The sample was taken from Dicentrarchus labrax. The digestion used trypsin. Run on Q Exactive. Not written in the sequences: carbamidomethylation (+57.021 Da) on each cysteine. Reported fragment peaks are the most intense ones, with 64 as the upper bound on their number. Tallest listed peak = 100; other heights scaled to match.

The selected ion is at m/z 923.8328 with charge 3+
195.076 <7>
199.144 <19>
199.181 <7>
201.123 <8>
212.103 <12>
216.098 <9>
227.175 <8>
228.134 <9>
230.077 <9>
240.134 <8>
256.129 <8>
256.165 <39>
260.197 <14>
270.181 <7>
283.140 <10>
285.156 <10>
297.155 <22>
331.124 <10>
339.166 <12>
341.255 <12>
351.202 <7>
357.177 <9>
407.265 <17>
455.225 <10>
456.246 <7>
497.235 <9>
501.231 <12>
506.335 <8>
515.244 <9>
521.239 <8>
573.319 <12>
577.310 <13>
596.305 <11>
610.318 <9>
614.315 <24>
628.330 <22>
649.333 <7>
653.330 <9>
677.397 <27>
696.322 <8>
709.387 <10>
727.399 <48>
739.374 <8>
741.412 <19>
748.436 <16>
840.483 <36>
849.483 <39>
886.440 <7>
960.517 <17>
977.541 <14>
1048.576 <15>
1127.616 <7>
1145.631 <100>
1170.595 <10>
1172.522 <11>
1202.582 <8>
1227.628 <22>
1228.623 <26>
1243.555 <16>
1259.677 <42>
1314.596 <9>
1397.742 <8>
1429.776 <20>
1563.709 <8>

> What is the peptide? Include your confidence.
* VPSATSAIITNDGIGINPAQTAGNVFLK, probability 99%

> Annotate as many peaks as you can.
{"199.181": "int II-CO", "212.103": "int NP", "216.098": "int TN", "227.175": "int II", "228.134": "int IN", "230.077": "int ND", "256.129": "int PSA", "256.165": "a3", "260.197": "y2", "283.140": "int NPA", "285.156": "int GIN", "297.155": "int PAQ", "331.124": "int TND", "357.177": "int PSAT", "407.265": "y3", "456.246": "b5", "506.335": "y4", "515.244": "int PSATSA", "573.319": "y11²⁺", "596.305": "b7-H2O", "614.315": "b7", "677.397": "y6", "709.387": "b8-H2O", "727.399": "b8", "748.436": "y7", "840.483": "b9", "849.483": "y8", "960.517": "y9-NH3", "977.541": "y9", "1048.576": "y10", "1127.616": "y11-H2O", "1145.631": "y11", "1170.595": "b12", "1227.628": "b13", "1228.623": "b13 isotope", "1259.677": "y12", "1429.776": "y14"}